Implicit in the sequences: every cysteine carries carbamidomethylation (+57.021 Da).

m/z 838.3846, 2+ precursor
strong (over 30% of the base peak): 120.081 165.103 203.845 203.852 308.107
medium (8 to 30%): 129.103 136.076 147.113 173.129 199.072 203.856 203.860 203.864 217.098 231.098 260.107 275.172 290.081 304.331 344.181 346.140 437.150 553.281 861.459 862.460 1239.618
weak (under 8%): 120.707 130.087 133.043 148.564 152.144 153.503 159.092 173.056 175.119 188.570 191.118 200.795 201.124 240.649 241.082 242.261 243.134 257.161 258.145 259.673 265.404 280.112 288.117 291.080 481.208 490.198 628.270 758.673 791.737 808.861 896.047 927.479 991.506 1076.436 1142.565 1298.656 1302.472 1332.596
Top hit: FCEPSQGFAVFMQK
Estimated probability: 0.99
Modified residues: only the fixed ones
Chemical formula: C76H110N18O21S2
Cleavages seen: 7 of 13
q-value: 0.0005
Precursor neutral mass: 1674.755 Da
Identified fragments: 120.081 (Imm-F) | 129.103 (y1-H2O) | 130.087 (y1-NH3) | 133.043 (Imm-C(cam)) | 147.113 (y1) | 257.161 (y2-H2O) | 258.145 (y2-NH3) | 275.172 (y2) | 280.112 (a2) | 308.107 (b2) | 437.150 (b3) | 553.281 (y4) | 927.479 (y8) | 1142.565 (y10) | 1239.618 (y11)

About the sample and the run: Protein digestion was performed with trypsin. Measured on Q Exactive.